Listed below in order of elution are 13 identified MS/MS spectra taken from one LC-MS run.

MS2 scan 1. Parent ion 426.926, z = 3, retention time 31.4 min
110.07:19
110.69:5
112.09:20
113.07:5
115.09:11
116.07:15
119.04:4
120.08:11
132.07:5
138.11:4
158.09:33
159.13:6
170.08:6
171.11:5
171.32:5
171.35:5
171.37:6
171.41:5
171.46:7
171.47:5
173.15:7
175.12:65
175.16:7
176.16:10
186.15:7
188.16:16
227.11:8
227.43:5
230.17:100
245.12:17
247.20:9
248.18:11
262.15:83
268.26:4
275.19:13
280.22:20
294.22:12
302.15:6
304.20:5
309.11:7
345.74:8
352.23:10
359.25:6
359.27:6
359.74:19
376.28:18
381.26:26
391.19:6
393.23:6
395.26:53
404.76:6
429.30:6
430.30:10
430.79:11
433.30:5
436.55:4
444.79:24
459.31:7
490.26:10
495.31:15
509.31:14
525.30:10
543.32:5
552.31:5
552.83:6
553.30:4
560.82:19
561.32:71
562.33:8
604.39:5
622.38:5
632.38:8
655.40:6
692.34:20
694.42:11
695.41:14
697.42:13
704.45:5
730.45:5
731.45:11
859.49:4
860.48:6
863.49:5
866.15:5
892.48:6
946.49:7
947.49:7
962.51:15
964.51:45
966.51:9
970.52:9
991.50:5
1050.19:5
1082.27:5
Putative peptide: [TMT6plex]-K[TMT6plex]MAVESR
ID confidence: almost certain, 99%
Fragment assignments:
112.09: imm R-NH3
158.09: y1-NH3+
175.12: y1+
230.17: intact tag
245.12: y2-NH3+
262.15: y2+
294.22: b1++
302.15: internal-MAV
359.74: b2++
391.19: y3+
395.26: b3++
444.79: b4++
490.26: y4+
509.31: b5++
552.83: b6++
692.34: y6+

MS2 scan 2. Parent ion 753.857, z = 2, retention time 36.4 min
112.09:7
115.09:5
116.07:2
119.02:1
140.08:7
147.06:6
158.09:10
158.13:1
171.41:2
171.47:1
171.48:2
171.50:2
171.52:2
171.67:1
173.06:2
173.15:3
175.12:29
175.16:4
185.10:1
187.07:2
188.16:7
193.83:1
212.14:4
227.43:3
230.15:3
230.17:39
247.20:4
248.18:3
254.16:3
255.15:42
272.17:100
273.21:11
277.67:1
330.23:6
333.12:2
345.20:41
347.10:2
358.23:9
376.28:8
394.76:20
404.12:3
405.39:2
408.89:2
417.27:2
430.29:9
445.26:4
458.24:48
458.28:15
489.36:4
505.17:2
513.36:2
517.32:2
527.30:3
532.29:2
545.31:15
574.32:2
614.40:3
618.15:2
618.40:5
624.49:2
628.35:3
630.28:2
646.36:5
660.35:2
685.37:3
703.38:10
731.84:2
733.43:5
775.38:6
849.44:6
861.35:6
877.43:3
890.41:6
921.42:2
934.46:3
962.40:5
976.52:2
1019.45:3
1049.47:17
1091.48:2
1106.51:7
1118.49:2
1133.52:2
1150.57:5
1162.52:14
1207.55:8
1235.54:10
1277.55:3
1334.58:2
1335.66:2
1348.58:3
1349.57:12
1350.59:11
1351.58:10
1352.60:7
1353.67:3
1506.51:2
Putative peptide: [+229.1629]-DLSTGC[+71.0371]GDGEPR
ID confidence: highly likely, 90%
Fragment assignments:
112.09: imm R-NH3
158.09: y1-NH3+
173.06: internal-GD
175.12: y1+
187.07: internal-GE
230.17: intact tag
254.16: y2-H2O+
255.15: y2-NH3+
272.17: y2+
333.12: internal-TGC[+71.0371]
345.20: b1+
347.10: internal-C[+71.0371]GD
404.12: internal-GC[+71.0371]GD
430.29: a2+
458.24: y4+
458.28: b2+
517.32: a3+
527.30: b3-H2O+
545.31: b3+
628.35: b4-H2O+
630.28: y6+
646.36: b4+
685.37: b5-H2O+
703.38: b5+
849.44: a6+
861.35: y8+
877.43: b6+
934.46: b7+
962.40: y9+
1049.47: b8+
1106.51: b9+
1162.52: y11+
1207.55: a10+
1235.54: b10+

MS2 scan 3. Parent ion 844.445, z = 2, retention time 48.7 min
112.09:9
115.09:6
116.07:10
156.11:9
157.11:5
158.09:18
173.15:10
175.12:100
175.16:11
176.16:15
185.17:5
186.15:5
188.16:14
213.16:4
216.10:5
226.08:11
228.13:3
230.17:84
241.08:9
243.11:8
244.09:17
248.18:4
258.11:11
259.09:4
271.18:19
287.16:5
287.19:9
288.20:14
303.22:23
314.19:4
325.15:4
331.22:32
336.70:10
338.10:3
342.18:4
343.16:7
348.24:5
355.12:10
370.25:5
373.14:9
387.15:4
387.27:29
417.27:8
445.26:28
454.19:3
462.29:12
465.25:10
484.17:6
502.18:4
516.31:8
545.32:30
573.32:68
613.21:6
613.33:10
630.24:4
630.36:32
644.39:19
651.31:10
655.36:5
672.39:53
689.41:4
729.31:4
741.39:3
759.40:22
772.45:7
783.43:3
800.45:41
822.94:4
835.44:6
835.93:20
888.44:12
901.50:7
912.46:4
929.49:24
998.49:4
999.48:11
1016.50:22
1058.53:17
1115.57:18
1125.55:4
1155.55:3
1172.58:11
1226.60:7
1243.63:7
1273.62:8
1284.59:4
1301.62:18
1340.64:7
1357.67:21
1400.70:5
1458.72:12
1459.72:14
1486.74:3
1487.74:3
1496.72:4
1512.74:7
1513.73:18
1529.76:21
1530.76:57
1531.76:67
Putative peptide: [TMT6plex]-TNQVQEENEVLR
ID confidence: almost certain, 99%
Fragment assignments:
112.09: imm R-NH3
157.11: y1-H2O+
158.09: y1-NH3+
175.12: y1+
185.17: internal-VL-CO
213.16: internal-VL
216.10: internal-EN-CO
226.08: internal-EN-H2O
228.13: internal-QV
230.17: intact tag
241.08: internal-EE-H2O
243.11: internal-NQ
244.09: internal-EN
258.11: internal-QE
259.09: internal-EE
271.18: y2-NH3+
288.20: y2+
303.22: a1+
325.15: internal-NEV-H2O
331.22: b1+
342.18: internal-NQV
343.16: internal-NEV
355.12: internal-EEN-H2O
370.25: y3-NH3+
373.14: internal-EEN
387.15: internal-QEE
387.27: y3+
417.27: a2+
445.26: b2+
502.18: internal-EENE
516.31: y4+
545.32: a3+
573.32: b3+
613.33: y5-NH3+
630.36: y5+
644.39: a4+
655.36: b4-NH3+
672.39: b4+
741.39: y6-H2O+
759.40: y6+
772.45: a5+
783.43: b5-NH3+
800.45: b5+
835.44: p-H2O++
835.93: p-NH3++
888.44: y7+
901.50: a6+
912.46: b6-NH3+
929.49: b6+
998.49: y8-H2O+
999.48: y8-NH3+
1016.50: y8+
1058.53: b7+
1115.57: y9+
1155.55: b8-NH3+
1172.58: b8+
1226.60: y10-NH3+
1243.63: y10+
1273.62: a9+
1284.59: b9-NH3+
1301.62: b9+
1340.64: y11-NH3+
1357.67: y11+
1400.70: b10+

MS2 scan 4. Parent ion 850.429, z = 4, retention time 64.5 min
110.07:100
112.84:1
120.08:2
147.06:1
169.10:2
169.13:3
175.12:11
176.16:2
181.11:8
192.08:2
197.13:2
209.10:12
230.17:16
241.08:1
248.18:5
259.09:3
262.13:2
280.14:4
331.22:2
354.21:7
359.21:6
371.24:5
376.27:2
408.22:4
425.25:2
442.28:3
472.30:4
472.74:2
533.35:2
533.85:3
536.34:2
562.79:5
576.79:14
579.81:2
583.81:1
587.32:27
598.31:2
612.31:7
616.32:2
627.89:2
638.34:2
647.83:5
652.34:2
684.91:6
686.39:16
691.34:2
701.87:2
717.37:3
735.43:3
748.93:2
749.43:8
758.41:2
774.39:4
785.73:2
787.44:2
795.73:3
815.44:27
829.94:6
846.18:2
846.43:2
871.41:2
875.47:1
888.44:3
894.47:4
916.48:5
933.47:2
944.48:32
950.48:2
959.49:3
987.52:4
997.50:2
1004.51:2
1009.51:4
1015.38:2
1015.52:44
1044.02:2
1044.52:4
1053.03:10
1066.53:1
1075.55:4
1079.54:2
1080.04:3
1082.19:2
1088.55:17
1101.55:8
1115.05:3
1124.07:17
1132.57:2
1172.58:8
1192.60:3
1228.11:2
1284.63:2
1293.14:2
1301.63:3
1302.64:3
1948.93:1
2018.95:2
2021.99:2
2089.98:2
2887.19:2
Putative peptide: [+229.1629]-ELDVEEAHAASTEEK[+229.1629]EAGVGNGTC[+71.0371]APVR
ID confidence: highly likely, 90%
Fragment assignments:
110.07: imm H
169.10: internal-AP
169.13: internal-PV-CO
175.12: y1+
181.11: internal-AH-CO
197.13: internal-PV
209.10: internal-AH
230.17: intact tag
241.08: internal-EE-H2O
259.09: internal-EE
280.14: internal-AHA
331.22: a1+
354.21: y3-NH3+
359.21: b1+
371.24: y3+
425.25: y4-NH3+
442.28: y4+
472.30: b2+
576.79: b8++
587.32: b3+
612.31: b9++
616.32: y5+
647.83: b10++
686.39: b4+
691.34: b11++
717.37: y6+
774.39: y7+
785.73: b18+++
787.44: a5+
815.44: b5+
829.94: y14++
846.18: p-NH3++++
846.43: p-NH3++++ isotope
871.41: y8-NH3+
888.44: y8+
894.47: y15++
916.48: a6+
944.48: b6+
950.48: y16-NH3++
987.52: a7+
997.50: b7-H2O+
1009.51: y17++
1015.52: b7+
1044.02: y18-H2O++
1044.52: y10+
1053.03: y18++
1079.54: y19-H2O++
1080.04: y19-NH3++
1088.55: y19++
1101.55: y11+
1124.07: y20++
1172.58: y12+
1192.60: y21++
1228.11: y22++
1301.63: y13+
1302.64: y13+ isotope

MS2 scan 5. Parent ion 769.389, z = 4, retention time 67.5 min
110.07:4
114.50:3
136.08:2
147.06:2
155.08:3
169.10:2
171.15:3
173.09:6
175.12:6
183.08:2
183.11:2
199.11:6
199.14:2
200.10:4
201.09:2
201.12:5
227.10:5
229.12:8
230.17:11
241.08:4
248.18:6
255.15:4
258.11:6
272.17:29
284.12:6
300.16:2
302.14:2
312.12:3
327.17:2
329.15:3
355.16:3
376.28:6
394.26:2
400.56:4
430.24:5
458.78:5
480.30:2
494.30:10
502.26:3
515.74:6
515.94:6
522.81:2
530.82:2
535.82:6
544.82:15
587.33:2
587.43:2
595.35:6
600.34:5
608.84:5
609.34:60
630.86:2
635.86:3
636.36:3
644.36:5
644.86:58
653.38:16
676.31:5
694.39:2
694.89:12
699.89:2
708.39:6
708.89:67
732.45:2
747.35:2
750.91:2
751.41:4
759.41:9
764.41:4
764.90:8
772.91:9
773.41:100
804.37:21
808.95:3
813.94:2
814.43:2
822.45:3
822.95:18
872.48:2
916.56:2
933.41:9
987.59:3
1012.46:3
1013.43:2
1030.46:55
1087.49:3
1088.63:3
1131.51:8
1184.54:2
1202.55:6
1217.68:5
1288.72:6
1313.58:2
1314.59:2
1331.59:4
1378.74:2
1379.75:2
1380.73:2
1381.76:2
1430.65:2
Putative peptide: [+229.1629]-K[+229.1629]AEEATEAQEVVEATPEGAC[+71.0371]TEPR
ID confidence: highly likely, 90%
Fragment assignments:
155.08: internal-AT-H2O
171.15: internal-VV-CO
173.09: internal-AT
175.12: y1+
183.08: internal-AE-H2O
199.11: internal-TP
199.14: internal-VV
200.10: internal-AQ
201.09: internal-AE
201.12: internal-EV-CO
227.10: internal-PE
229.12: internal-EV
230.17: intact tag
255.15: y2-NH3+
258.11: internal-QE
272.17: y2+
284.12: internal-PEG
300.16: internal-VEA
302.14: internal-EAT
329.15: internal-EAQ
355.16: internal-PEGA
394.26: b3++
458.78: b4++
494.30: b5++
502.26: y4+
515.74: y9++
535.82: b6-H2O++
544.82: b6++
587.43: b1+
600.34: b7-H2O++
609.34: b7++
635.86: b8-H2O++
636.36: b8-H2O++ isotope
644.86: b8++
676.31: y5+
699.89: b9-H2O++
708.89: b9++
747.35: y6+
764.41: b10-H2O++
773.41: b10++
804.37: y7+
813.94: b11-H2O++
814.43: b11-NH3++
822.95: b11++
872.48: b12++
916.56: b4+
933.41: y8+
987.59: b5+
1012.46: y9-H2O+
1013.43: y9-NH3+
1030.46: y9+
1088.63: b6+
1131.51: y10+
1184.54: y11-H2O+
1202.55: y11+
1217.68: b7+
1288.72: b8+
1313.58: y12-H2O+
1314.59: y12-H2O+ isotope
1331.59: y12+
1430.65: y13+

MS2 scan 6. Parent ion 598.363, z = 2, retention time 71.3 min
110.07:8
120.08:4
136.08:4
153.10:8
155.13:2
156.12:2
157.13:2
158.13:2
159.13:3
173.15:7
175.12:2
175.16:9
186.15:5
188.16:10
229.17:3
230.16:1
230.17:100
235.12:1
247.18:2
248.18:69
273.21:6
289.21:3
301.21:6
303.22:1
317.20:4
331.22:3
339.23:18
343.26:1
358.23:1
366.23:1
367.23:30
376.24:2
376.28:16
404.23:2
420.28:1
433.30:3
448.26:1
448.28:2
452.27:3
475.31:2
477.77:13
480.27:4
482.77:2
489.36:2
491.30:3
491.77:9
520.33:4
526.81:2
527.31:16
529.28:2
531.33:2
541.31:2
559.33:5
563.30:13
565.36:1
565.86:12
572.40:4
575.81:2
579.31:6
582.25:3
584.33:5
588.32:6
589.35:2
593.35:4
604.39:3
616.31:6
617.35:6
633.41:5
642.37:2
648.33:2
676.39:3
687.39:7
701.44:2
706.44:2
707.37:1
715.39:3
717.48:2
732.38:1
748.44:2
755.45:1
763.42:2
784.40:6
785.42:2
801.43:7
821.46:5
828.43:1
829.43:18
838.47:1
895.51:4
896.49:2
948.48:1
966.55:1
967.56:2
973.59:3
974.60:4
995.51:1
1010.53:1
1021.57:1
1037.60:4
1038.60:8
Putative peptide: [TMT6plex]-AFDLSGK[TMT6plex]
ID confidence: highly likely, 90%
Fragment assignments:
120.08: imm F
230.17: intact tag
273.21: a1+
301.21: b1+
376.28: y1+
420.28: a2+
433.30: y2+
448.26: y6++
448.28: b2+
520.33: y3+
563.30: b3+
589.35: p-H2O++
633.41: y4+
676.39: b4+
748.44: y5+
763.42: b5+
895.51: y6+

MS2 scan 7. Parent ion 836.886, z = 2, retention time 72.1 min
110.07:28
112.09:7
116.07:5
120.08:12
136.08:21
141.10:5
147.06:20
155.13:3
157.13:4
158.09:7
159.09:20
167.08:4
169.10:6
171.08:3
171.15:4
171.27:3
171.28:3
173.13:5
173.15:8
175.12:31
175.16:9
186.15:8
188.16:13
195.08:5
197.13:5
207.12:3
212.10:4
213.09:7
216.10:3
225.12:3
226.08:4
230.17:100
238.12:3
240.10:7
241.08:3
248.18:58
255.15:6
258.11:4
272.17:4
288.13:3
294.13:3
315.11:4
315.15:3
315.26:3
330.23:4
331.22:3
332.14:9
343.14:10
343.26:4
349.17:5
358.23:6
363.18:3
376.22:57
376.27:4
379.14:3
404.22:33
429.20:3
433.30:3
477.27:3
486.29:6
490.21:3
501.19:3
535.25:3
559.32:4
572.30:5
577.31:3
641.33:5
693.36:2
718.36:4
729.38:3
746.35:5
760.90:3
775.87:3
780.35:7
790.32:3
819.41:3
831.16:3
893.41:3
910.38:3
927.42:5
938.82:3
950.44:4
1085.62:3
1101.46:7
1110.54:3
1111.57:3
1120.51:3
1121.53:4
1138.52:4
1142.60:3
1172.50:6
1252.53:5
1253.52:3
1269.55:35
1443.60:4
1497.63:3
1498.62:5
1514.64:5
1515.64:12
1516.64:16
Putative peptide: [+229.1629]-C[+71.0371]PAC[+71.0371]FGTSWC[+71.0371]R
ID confidence: highly likely, 90%
Fragment assignments:
112.09: imm R-NH3
120.08: imm F
158.09: y1-NH3+
159.09: imm W
175.12: y1+
230.17: intact tag
332.14: y2-NH3+
343.14: internal-PAC[+71.0371]
349.17: y2+
376.22: a1+
379.14: internal-C[+71.0371]FG
404.22: b1+
490.21: internal-PAC[+71.0371]F
535.25: y3+
572.30: b3+
718.36: a4+
746.35: b4+
780.35: y6+
927.42: y7+
950.44: b6+
1101.46: y8+
1110.54: a8+
1120.51: b8-H2O+
1138.52: b8+
1172.50: y9+
1252.53: y10-NH3+
1269.55: y10+

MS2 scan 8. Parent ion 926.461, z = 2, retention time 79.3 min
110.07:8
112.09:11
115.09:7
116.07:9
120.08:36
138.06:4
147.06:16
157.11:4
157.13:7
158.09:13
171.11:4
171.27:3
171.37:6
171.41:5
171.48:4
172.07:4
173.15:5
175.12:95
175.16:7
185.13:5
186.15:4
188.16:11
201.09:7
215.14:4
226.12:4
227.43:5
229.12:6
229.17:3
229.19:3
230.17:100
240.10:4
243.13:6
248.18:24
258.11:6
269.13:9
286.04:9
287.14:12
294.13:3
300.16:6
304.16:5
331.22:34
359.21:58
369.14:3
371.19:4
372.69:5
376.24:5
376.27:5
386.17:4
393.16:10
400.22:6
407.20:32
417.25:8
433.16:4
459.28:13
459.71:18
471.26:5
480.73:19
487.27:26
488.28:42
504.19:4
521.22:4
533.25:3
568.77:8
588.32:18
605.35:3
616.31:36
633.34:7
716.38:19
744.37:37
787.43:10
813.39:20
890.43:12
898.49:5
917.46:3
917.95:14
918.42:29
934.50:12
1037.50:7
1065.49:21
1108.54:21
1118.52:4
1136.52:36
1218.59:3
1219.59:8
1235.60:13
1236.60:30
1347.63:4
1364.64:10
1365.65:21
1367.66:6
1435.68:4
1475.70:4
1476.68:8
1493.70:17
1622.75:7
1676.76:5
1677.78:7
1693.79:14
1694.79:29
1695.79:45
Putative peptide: [+229.1629]-EQEQC[+71.0371]FAVEALER
ID confidence: highly likely, 90%
Fragment assignments:
112.09: imm R-NH3
120.08: imm F
157.11: y1-H2O+
157.13: internal-AL-CO
158.09: y1-NH3+
171.11: internal-AV
175.12: y1+
185.13: internal-AL
201.09: internal-EA
215.14: internal-LE-CO
229.12: internal-VE
230.17: intact tag
240.10: internal-QE-H2O
243.13: internal-LE
258.11: internal-QE
287.14: y2-NH3+
300.16: internal-AVE
304.16: y2+
331.22: a1+
359.21: b1+
371.19: internal-AVEA
386.17: internal-QEQ
393.16: internal-C[+71.0371]FA
400.22: y3-NH3+
417.25: y3+
459.28: a2+
471.26: y4-NH3+
487.27: b2+
488.28: y4+
521.22: internal-QC[+71.0371]FA
588.32: a3+
616.31: b3+
716.38: a4+
744.37: b4+
787.43: y7+
890.43: a5+
917.46: p-H2O++
917.95: p-NH3++
918.42: b5+
934.50: y8+
1037.50: a6+
1065.49: b6+
1108.54: y9+
1118.52: b7-H2O+
1136.52: b7+
1218.59: y10-H2O+
1235.60: b8+
1236.60: y10+
1364.64: b9+
1365.65: y11+
1435.68: b10+
1475.70: y12-H2O+
1476.68: y12-NH3+
1493.70: y12+

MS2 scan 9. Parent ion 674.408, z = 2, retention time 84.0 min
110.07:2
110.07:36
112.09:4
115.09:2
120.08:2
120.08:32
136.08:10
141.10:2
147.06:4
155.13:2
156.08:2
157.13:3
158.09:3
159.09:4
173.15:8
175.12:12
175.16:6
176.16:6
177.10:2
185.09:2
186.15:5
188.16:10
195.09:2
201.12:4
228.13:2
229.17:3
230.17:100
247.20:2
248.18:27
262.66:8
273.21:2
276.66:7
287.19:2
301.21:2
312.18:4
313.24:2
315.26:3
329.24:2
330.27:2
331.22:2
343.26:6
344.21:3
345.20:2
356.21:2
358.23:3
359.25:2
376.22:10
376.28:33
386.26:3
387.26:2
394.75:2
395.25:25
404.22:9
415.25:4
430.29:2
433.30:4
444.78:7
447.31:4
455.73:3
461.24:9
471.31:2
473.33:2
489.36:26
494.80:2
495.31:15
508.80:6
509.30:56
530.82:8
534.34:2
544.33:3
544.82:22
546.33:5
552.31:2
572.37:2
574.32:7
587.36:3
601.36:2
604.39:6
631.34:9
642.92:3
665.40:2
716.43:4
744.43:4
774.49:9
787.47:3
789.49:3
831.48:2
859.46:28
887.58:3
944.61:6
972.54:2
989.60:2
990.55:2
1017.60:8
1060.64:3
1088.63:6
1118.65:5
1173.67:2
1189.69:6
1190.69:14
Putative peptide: [+229.1629]-C[+71.0371]GLGLDLK[+229.1629]
ID confidence: highly likely, 90%
Fragment assignments:
228.13: internal-GLG
230.17: intact tag
376.22: a1+
376.28: y1+
404.22: b1+
461.24: b2+
489.36: y2+
546.33: a3+
574.32: b3+
587.36: y3-NH3+
604.39: y3+
631.34: b4+
665.40: p-H2O++
716.43: a5+
744.43: b5+
774.49: y5+
859.46: b6+
887.58: y6+
944.61: y7+
972.54: b7+

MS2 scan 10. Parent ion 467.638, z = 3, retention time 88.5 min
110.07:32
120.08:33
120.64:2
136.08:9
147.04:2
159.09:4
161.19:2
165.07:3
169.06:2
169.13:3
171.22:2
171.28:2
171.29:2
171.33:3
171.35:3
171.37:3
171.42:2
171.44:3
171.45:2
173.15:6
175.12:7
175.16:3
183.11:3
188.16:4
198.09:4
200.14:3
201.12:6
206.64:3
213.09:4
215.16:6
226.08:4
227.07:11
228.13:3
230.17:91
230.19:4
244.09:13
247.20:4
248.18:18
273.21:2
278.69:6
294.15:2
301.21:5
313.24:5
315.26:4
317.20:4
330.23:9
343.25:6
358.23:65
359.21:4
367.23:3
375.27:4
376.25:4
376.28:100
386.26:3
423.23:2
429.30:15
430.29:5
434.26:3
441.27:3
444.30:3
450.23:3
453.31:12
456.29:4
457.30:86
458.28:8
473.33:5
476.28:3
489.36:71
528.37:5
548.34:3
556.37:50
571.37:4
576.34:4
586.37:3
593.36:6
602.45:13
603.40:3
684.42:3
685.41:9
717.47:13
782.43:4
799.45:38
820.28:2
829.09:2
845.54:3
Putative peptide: [TMT6plex]-QVVQDLLK[TMT6plex]
ID confidence: highly likely, 90%
Fragment assignments:
200.14: internal-VQ-CO
228.13: internal-VQ
230.17: intact tag
244.09: internal-QD
330.23: a1+
358.23: b1+
376.28: y1+
429.30: a2+
457.30: b2+
489.36: y2+
528.37: a3+
556.37: b3+
602.45: y3+
684.42: b4+
717.47: y4+
782.43: b5-NH3+
799.45: b5+
845.54: y5+

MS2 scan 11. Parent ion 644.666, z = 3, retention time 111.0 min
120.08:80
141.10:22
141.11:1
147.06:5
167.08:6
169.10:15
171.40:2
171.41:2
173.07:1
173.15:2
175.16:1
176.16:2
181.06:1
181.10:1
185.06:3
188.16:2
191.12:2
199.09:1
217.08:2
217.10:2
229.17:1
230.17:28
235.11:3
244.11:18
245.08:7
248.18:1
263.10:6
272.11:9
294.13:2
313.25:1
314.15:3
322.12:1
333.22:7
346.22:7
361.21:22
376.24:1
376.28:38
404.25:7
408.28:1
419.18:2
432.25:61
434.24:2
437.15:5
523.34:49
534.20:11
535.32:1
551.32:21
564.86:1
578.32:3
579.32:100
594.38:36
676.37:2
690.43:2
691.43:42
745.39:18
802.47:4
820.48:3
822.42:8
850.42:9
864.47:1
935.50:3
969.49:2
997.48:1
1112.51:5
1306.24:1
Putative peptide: [+229.1629]-MAFPC[+71.0371]FDEPAFK[+229.1629]
ID confidence: highly likely, 90%
Fragment assignments:
120.08: imm F
141.10: internal-PA-CO
169.10: internal-PA
217.08: internal-DE-CO
230.17: intact tag
235.11: internal-FD-CO
244.11: internal-PC[+71.0371]-CO
245.08: internal-DE
263.10: internal-FD
272.11: internal-PC[+71.0371]
294.13: internal-C[+71.0371]F-CO
322.12: internal-C[+71.0371]F
333.22: a1+
346.22: y4++
361.21: b1+
376.28: y1+
404.25: a2+
419.18: internal-FPC[+71.0371]
432.25: b2+
437.15: internal-C[+71.0371]FD
523.34: y2+
534.20: internal-PC[+71.0371]FD
551.32: a3+
579.32: b3+
594.38: y3+
676.37: b4+
691.43: y4+
802.47: y5-H2O+
820.48: y5+
822.42: a5+
850.42: b5+
935.50: y6+
969.49: a6+
997.48: b6+
1112.51: b7+

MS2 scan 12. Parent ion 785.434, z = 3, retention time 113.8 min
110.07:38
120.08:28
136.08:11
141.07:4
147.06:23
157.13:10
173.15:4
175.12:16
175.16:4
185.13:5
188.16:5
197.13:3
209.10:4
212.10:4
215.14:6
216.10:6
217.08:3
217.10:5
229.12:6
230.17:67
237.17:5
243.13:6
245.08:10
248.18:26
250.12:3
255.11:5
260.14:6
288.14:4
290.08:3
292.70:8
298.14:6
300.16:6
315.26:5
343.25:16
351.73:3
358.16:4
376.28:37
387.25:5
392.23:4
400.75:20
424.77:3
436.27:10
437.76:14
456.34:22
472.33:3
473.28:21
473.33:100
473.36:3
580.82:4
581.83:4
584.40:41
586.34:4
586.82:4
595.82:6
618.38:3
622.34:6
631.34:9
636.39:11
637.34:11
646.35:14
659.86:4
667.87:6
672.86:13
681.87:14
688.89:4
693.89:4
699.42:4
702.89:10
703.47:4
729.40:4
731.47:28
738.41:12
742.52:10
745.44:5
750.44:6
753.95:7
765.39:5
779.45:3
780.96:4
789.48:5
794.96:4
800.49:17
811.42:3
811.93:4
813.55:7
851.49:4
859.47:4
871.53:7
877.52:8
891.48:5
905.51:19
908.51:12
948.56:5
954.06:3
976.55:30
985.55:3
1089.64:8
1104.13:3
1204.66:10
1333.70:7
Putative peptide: [+229.1629]-LIQFC[+71.0371]AIDELGTNYPK[+229.1629]
ID confidence: highly likely, 90%
Fragment assignments:
120.08: imm F
136.08: imm Y
230.17: intact tag
237.17: y2++
300.16: internal-AID
315.26: a1+
343.25: b1+
358.16: internal-IDE
376.28: y1+
456.34: b2+
473.33: y2+
584.40: b3+
618.38: y3-H2O+
636.39: y3+
703.47: a4+
731.47: b4+
750.44: y4+
851.49: y5+
877.52: a5+
891.48: y6-NH3+
905.51: b5+
908.51: y6+
948.56: a6+
976.55: b6+
1089.64: b7+
1204.66: b8+
1333.70: b9+

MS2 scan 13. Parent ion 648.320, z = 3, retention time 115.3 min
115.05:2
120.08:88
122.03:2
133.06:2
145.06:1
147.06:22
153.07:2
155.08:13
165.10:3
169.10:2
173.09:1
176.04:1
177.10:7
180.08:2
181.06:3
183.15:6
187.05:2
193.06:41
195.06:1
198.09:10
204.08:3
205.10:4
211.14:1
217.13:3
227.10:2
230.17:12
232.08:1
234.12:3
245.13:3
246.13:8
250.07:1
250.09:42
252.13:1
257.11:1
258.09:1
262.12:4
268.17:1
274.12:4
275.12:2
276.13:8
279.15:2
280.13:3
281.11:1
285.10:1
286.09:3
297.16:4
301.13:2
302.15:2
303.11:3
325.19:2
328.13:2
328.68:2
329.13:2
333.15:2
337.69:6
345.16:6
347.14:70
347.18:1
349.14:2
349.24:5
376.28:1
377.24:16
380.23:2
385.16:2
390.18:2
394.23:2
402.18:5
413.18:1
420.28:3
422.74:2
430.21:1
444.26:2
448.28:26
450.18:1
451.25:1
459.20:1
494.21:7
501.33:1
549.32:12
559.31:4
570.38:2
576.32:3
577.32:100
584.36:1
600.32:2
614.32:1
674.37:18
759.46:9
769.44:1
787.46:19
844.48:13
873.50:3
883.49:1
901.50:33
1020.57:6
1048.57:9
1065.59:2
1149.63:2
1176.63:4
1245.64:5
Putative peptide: [+229.1629]-FAEPIGGFQC[+71.0371]VFPGC[+71.0371]
ID confidence: highly likely, 90%
Fragment assignments:
115.05: internal-GG
120.08: imm F
155.08: internal-PG
177.10: internal-GF-CO
183.15: internal-PI-CO
193.06: y1+
205.10: internal-GF
211.14: internal-PI
217.13: internal-FP-CO
227.10: internal-EP
230.17: intact tag
232.08: y2-H2O+
245.13: internal-FP
246.13: internal-C[+71.0371]V-CO
250.09: y2+
262.12: internal-GGF
268.17: internal-PIG
274.12: internal-C[+71.0371]V
275.12: internal-QC[+71.0371]-CO
276.13: internal-FQ
302.15: internal-FPG
303.11: internal-QC[+71.0371]
325.19: internal-PIGG
329.13: y3-H2O+
333.15: internal-GFQ
347.14: y3+
349.24: a1+
377.24: b1+
390.18: internal-GGFQ
402.18: internal-QC[+71.0371]V
420.28: a2+
448.28: b2+
450.18: internal-FQC[+71.0371]
494.21: y4+
549.32: a3+
559.31: b3-H2O+
577.32: b3+
600.32: internal-PIGGFQ
674.37: b4+
759.46: a5+
769.44: b5-H2O+
787.46: b5+
844.48: b6+
873.50: a7+
883.49: b7-H2O+
901.50: b7+
1020.57: a8+
1048.57: b8+
1176.63: b9+

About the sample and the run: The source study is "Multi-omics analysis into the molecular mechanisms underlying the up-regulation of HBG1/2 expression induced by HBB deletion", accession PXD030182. Species: Homo sapiens. Conditions of this sample: strain: HUDEP2; material: cells; mixed conditions: wild type and HBB knockout. Enzyme: trypsin. Measured on LTQ Orbitrap (HCD).